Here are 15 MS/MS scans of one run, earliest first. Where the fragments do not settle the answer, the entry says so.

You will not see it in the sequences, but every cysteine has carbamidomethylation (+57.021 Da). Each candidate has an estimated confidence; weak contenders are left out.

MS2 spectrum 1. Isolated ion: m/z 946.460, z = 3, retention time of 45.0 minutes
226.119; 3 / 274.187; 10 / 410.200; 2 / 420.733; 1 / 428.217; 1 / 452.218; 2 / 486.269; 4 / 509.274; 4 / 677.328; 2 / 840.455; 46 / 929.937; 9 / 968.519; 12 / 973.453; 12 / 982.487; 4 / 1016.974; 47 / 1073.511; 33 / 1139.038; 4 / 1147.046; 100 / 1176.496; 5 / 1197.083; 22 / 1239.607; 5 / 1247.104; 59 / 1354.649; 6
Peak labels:
274.19  y2
486.27  y4
840.46  y8
420.73  y8(2+)
968.52  y10
929.94  y18(2+)
973.45  y19(2+)
1016.97  y20(2+)
1073.51  y21(2+)
1147.05  y22(2+)
1247.10  y24(2+)
428.22  b5-18
226.12  int. GAP
Best hit: GSTVTVFISSGPDQSQQQGAPGTVPDVR + a sodium ion in place of a proton (+21.982 Da) (site open) [low, 40%]
Measured neutral mass: 2836.358 Da

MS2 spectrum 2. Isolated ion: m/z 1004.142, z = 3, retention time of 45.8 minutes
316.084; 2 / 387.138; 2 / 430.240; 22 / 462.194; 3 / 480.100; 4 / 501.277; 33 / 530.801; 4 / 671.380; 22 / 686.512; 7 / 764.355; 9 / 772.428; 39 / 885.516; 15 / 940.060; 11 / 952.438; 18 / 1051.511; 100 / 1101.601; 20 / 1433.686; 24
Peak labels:
430.24  y4
501.28  y5
671.38  y7
772.43  y8
885.52  y9
1101.60  y11
952.44  b9
1051.51  b10
1433.69  b14
Best hit: VTVDGVEHDVPLDGSGN[Deamidated]GCTDLTGIAPGTR [moderate, 80%]; VTVDGVEHDVPLDGSGNGCTDLTGIAPGTR via the M+1 peak [very low, 5%]
Deamidation and a 13C precursor both add about 1 Da.
Source protein: Secreted serine peptidase, peptidase family S8A (sbtC, A0AAI8ZK15) | Measured neutral mass: 3009.404 Da

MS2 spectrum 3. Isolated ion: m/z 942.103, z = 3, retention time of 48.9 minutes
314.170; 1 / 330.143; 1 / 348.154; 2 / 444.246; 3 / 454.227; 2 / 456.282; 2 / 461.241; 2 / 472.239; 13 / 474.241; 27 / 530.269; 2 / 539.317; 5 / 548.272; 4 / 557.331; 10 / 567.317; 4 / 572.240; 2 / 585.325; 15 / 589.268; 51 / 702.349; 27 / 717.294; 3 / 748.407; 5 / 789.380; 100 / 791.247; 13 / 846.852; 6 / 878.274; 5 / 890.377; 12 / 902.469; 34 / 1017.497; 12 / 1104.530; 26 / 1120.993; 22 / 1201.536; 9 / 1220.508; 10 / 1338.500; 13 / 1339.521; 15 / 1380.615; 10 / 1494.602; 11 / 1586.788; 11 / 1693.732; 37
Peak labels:
474.24  y5
589.27  y6
702.35  y7
789.38  y8
902.47  y9
1017.50  y10
1104.53  y11
1494.60  y14
846.85  y16(2+)
890.38  y17(2+)
314.17  b3
472.24  b5
585.33  b6
572.24  y6-17
1201.54  y12-18
454.23  b5-18
567.32  b6-18
444.25  a5
557.33  a6
330.14  int. PSY-18
348.15  int. PSY
461.24  int. IPSY
548.27  int. PSYLS
Best hit: LAETGIPSYLSPTDCDSDISIN[Deamidated]GGGQR [very high, 99%]
Source protein: Fe3+-siderophore ABC transporter,substrate binding protein (CMN_00335, A0AAI8ZG53) | Measured neutral mass: 2823.287 Da

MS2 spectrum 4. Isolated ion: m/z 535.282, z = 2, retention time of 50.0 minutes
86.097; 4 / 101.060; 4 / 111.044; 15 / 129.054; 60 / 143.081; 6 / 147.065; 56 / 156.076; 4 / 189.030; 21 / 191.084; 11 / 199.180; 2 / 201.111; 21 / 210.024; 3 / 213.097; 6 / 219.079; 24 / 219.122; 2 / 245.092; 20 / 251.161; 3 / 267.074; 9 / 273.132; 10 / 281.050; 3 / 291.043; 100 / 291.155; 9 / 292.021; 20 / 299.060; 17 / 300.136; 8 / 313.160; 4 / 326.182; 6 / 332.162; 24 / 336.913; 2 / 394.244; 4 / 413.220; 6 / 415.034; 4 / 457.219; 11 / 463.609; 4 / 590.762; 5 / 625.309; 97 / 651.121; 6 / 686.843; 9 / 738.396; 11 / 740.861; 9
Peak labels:
156.08  y1
213.10  y2
326.18  y3
457.22  y4
625.31  y6
313.16  y6(2+)
738.40  y7
219.08  b2
332.16  b3
191.08  a2
300.14  int. PAM
413.22  int. IPAM
86.10  imm L/I
Best hit: SMIIPAMLGH [very high, 99%]
Source protein: Small ribosomal subunit protein uS19 (rpsS, A0AAI8ZK48) | Measured neutral mass: 1068.549 Da

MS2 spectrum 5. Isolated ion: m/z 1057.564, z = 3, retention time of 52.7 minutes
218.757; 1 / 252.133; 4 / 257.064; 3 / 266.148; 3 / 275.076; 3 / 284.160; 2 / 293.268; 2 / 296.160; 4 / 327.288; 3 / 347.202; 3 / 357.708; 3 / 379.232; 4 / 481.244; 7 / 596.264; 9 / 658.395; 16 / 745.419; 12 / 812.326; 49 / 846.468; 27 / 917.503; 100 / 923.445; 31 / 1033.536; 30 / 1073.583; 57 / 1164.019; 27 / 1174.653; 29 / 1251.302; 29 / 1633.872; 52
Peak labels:
347.20  y3
658.40  y6
745.42  y7
846.47  y8
917.50  y9
1073.58  y11
1174.65  y12
Best hit: VTPAVAGSALAVQVTATASDGQTGVATSPTITAR via the M+1 peak [low, 60%]
Measured neutral mass: 3169.670 Da (M+1 peak)

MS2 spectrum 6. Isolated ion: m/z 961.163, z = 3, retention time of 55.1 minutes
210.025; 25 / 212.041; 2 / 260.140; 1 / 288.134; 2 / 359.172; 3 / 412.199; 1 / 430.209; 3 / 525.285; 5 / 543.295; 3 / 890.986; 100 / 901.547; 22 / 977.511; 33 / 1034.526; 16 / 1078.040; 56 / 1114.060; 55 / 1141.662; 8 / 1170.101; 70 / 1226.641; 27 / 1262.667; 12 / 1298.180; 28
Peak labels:
901.55  y9
890.99  y18(2+)
1034.53  y21(2+)
1078.04  y22(2+)
1170.10  y24(2+)
1226.64  y25(2+)
288.13  b2
359.17  b3
430.21  b4
543.30  b5
412.20  b4-18
525.29  b5-18
260.14  a2
Best hit: TWAALLASN[Deamidated]GDPTRPGNAADGITVITAAR [low, 55%]
Measured neutral mass: 2880.467 Da

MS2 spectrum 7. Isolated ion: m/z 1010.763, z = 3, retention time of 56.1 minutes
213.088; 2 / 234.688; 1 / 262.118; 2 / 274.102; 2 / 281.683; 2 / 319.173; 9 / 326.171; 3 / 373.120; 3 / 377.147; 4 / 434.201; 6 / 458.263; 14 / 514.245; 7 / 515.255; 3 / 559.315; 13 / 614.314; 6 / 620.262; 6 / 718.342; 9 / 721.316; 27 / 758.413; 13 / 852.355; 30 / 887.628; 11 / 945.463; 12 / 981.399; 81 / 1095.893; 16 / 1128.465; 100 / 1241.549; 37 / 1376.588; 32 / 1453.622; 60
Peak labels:
319.17  y3
434.20  y4
620.26  y6
721.32  y7
852.36  y8
981.40  y9
1128.47  y10
1241.55  y11
1453.62  y13
262.12  b2
377.15  b3
213.09  int. PD
326.17  int. PDL
373.12  int. CPD
Best hit: NFDYPDHGLGGIECPDLFEMTADDGSR via the M+2 peak [high, 90%]
Source protein: Levan fructotransferase (CMN_00371, A0AAI8ZFK5) | Measured neutral mass: 3029.267 Da (M+2 peak)

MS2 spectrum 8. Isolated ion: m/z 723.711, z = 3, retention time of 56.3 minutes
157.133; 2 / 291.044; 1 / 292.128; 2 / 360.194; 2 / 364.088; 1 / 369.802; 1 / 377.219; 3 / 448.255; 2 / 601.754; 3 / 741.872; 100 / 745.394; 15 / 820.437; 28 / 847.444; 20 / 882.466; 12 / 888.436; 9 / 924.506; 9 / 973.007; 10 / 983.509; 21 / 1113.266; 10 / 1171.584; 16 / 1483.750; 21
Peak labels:
983.51  y8
741.87  y13(2+)
882.47  y16(2+)
157.13  a2
292.13  int. GYA
Best hit: ALGYAPLPSSLDHAVQIMER via the M+1 peak [low, 60%]
Measured neutral mass: 2168.111 Da (M+1 peak)

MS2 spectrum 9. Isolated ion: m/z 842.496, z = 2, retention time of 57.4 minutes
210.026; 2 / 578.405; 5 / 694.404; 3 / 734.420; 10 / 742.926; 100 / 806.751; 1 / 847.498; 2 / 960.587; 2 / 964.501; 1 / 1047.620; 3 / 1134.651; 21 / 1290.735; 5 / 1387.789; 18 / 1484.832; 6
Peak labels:
734.42  y6
847.50  y7
960.59  y8
1047.62  y9
1134.65  y10
1290.74  y12
1387.79  y13
694.40  y13(2+)
1484.83  y14
742.93  y14(2+)
Best hit: VVPPGVSSLLPVYISR via the M+1 peak [very high, 99%]
Source protein: (S)-3-amino-2-methylpropionate transaminase (gabT, A0AAI8ZIR1) | Measured neutral mass: 1682.977 Da (M+1 peak)

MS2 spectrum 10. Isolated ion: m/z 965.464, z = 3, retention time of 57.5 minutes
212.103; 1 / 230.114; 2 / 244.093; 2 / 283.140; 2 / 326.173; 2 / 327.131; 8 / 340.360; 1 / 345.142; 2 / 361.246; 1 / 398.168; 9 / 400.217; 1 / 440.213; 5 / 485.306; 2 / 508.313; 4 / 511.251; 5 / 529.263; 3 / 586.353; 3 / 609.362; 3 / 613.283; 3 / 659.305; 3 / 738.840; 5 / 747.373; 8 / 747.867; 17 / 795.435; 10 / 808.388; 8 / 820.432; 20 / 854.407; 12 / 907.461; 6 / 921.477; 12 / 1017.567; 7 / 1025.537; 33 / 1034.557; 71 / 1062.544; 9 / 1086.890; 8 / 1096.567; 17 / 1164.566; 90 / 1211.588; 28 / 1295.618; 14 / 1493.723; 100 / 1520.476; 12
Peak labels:
361.25  y3
508.31  y4
609.36  y5
795.44  y6
1025.54  y8
1096.57  y9
1211.59  y10
1493.72  y13
747.37  y13(2+)
244.09  b3
345.14  b4
529.26  b6
738.84  y13-17(2+)
327.13  b4-18
440.21  b5-18
511.25  b6-18
907.46  b10-18
212.10  int. PN
230.11  int. GAT
283.14  int. PNA
326.17  int. PDL
398.17  int. PNAD
613.28  int. PDLATD
Best hit: DGATIAPDLATDTGTPNADATEWTFTLK via the M+1 peak [high, 90%]
Source protein: Peptide ABC transporter, substrate-binding lipoprotein (bldKB, A0AAI8ZGW7) | Measured neutral mass: 2893.370 Da (M+1 peak)

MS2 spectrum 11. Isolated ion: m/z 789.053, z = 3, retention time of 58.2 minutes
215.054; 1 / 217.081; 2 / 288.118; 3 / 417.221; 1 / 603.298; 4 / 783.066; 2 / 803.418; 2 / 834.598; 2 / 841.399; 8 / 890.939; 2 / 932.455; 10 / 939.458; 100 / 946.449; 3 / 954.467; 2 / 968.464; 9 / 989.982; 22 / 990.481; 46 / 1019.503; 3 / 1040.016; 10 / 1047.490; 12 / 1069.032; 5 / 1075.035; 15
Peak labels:
417.22  y4
603.30  y5
803.42  y7
932.46  y8
841.40  y16(2+)
890.94  y17(2+)
939.46  y18(2+)
989.98  y19(2+)
1075.04  y21(2+)
217.08  b2
288.12  b3
990.48  y19(2+) M+1
Best hit: TDAVTPVGAAATQIDETVWGNAR with a sodium ion in place of a proton (+21.982 Da) (unlocalised) [low, 40%]
Measured neutral mass: 2364.137 Da

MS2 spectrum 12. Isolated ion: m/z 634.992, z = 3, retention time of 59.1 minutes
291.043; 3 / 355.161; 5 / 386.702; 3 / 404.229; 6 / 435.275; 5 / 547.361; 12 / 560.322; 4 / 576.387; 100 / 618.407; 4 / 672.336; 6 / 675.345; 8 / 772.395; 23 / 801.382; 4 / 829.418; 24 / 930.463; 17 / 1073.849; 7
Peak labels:
404.23  y3
560.32  y5
675.35  y6
772.40  y7
386.70  y7(2+)
829.42  y8
930.46  y9
355.16  int. PAAD
Best hit: STPAADFLGLTGPDGVWAK [high, 90%]
Source protein: Secreted serine protease, peptidase family S8A (sbtB, A0AAI8ZK50) | Measured neutral mass: 1901.954 Da

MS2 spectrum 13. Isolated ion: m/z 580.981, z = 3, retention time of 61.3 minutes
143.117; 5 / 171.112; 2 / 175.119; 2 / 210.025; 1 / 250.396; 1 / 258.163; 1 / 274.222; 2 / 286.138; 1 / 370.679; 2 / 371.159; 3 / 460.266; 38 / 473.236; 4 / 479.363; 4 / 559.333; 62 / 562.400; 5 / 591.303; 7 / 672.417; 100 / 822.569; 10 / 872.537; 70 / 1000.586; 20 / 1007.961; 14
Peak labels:
175.12  y1
460.27  y3
559.33  y4
672.42  y5
872.54  y7
1000.59  y8
171.11  b2
286.14  b3
143.12  a2
Best hit: AVDPASAEQSLLVWVR [very high, 99%]
Source protein: Branched-chain amino acid ABC transporter,permease component (livH, A0AAI9ELF1) | Measured neutral mass: 1739.921 Da

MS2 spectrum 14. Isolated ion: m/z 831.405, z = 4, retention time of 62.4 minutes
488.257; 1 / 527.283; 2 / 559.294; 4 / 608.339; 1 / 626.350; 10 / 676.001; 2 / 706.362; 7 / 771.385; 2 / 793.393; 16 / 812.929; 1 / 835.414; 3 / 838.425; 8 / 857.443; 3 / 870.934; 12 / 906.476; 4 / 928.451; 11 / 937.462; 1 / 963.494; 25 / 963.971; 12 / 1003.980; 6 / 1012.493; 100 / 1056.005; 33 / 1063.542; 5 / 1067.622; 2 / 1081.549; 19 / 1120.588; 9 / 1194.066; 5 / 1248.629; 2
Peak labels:
488.26  y5
559.29  y6
706.36  y7
793.39  y8
906.48  y9
963.49  y10
771.39  y16(2+)
835.41  y17(2+)
870.93  y18(2+)
928.45  y19(2+)
963.97  y20(2+)
1012.49  y21(2+)
1056.01  y22(2+)
527.28  b5
626.35  b6
838.43  b8
1081.55  b11
1003.98  y21-17(2+)
608.34  b6-18
1063.54  b11-18
Best hit: TPTVQVPDVSGMSPADAQSAIEGVGLSFAQGGAR with a sodium ion in place of a proton (+21.982 Da); the site is not settled [high, 90%]
Source protein: Penicillin-binding protein (pbpD, A0AAI8ZH31) | Measured neutral mass: 3321.591 Da

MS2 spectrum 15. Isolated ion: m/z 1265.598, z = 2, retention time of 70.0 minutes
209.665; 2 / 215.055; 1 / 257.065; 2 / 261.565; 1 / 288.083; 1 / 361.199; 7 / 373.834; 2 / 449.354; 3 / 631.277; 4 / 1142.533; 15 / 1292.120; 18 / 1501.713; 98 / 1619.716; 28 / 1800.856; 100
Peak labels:
361.20  y2
1142.53  y9
1501.71  y12
1800.86  y15
288.08  b3
Best hit: N[Deamidated]GDVPVFPTTPYVLAYGFDDWR [low, 60%]
Measured neutral mass: 2529.181 Da

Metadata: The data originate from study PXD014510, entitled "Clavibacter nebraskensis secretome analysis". The sample was taken from Clavibacter nebraskensis NCPPB 2581. Recorded for this sample: material: bacterial secretome; strain: DOAB232 (weakly aggressive); medium: tomato xylem sap (non-host). The digesting enzyme was trypsin. Analysis was carried out on Q Exactive.